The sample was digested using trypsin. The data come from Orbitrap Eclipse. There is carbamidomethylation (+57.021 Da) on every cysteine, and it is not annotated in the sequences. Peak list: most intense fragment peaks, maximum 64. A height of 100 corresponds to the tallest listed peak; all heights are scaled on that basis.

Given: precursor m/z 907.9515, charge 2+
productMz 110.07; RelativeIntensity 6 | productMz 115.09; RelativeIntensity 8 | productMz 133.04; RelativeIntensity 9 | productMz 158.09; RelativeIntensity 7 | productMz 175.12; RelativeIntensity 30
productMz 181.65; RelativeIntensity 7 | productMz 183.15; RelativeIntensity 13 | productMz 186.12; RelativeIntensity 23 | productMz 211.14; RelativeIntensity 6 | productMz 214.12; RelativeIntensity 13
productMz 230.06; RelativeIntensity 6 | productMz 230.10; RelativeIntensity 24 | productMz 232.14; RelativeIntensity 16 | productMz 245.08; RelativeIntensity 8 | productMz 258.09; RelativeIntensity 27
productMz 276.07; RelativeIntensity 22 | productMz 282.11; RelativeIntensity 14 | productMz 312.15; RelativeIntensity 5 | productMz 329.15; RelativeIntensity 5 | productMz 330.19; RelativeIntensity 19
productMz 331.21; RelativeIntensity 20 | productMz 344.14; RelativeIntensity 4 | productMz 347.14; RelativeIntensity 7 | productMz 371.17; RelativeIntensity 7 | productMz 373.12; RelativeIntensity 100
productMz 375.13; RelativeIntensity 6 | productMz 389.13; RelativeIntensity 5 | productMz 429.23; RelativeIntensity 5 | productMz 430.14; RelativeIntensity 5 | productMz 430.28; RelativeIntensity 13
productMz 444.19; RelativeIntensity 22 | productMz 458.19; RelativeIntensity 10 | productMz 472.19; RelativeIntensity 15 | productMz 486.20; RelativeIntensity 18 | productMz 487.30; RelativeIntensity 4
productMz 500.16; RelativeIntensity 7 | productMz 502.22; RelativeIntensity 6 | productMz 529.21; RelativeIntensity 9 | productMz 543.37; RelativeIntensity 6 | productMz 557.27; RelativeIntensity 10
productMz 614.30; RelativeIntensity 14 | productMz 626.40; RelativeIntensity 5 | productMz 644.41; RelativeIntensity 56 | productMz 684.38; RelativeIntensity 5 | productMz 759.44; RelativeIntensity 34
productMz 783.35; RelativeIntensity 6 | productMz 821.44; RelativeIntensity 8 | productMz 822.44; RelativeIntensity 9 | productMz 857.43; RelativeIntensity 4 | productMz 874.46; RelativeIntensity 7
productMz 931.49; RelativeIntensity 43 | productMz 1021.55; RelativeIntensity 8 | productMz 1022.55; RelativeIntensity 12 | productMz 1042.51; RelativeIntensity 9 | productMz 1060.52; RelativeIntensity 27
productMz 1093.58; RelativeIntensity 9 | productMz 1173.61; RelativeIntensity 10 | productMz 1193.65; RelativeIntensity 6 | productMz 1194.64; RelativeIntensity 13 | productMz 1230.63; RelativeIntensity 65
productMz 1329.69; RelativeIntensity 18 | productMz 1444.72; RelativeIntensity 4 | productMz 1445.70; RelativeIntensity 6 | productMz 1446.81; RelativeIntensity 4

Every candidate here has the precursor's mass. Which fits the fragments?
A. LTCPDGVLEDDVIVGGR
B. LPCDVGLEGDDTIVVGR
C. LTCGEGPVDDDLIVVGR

Answer: B
Per candidate, the matched b and y ions number 2 for A, 17 for B and 5 for C.

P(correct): 0.99
Peak labels:
- 133.04: immonium C(cam)
- 158.09: y1-17
- 175.12: y1
- 183.15: a2
- 211.14: b2
- 230.10: internal PC-28
- 232.14: y2
- 258.09: internal PC
- 276.07: internal CD
- 331.21: y3
- 371.17: b3
- 373.12: internal PCD
- 375.13: internal CDV
- 389.13: internal GDDT
- 429.23: internal DTIV
- 430.28: y4
- 472.19: internal PCDV
- 486.20: b4
- 529.21: internal PCDVG
- 543.37: y5
- 626.40: y6-18
- 644.41: y6
- 759.44: y7
- 857.43: y8-17
- 874.46: y8
- 931.49: y9
- 1042.51: y10-18
- 1060.52: y10
- 1173.61: y11
- 1230.63: y12
- 1329.69: y13
- 1444.72: y14